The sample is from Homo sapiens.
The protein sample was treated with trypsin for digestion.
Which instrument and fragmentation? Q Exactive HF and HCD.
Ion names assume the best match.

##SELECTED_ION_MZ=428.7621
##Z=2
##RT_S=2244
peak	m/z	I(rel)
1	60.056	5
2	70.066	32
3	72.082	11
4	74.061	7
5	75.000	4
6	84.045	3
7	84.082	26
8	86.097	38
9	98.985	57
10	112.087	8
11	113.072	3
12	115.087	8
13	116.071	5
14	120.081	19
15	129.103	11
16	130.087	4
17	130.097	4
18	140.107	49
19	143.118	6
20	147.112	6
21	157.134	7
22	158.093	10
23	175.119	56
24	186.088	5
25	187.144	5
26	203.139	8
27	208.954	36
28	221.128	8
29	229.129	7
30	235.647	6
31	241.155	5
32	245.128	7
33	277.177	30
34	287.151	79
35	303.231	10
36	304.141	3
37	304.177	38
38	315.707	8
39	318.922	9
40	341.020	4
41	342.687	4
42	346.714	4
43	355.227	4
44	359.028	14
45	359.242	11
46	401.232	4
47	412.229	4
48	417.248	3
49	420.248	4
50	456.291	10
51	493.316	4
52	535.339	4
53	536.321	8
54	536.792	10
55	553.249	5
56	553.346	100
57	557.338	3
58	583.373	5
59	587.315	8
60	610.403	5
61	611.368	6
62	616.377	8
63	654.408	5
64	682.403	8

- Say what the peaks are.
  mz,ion
175.119,y_1 +R
359.242,y_3 +IA
456.291,y_4 +P
553.346,y_5 +P
277.177,y_5++
355.227,y_6++ +R
304.177,b_2 +FR
401.232,b_3 +P
611.368,b_5 +PI
682.403,b_6 +A
158.093,y_1-NH3
229.129,y_2-NH3
536.321,y_5-NH3
346.714,y_6-NH3++
287.151,b_2-NH3
583.373,a_5
654.408,a_6
420.248,parent-NH3++
70.066,imm P
86.097,imm L/I
112.087,imm R-NH3
120.081,imm F

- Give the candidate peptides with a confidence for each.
  * FRPPIAR, very strong

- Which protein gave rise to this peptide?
  Quinone oxidoreductase-like protein 1 (CRYZL1, O95825), residues 188 to 194.

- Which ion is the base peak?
  m/z 553.346 represents y_5, namely the last 5 residues (PPIAR), charge 1+.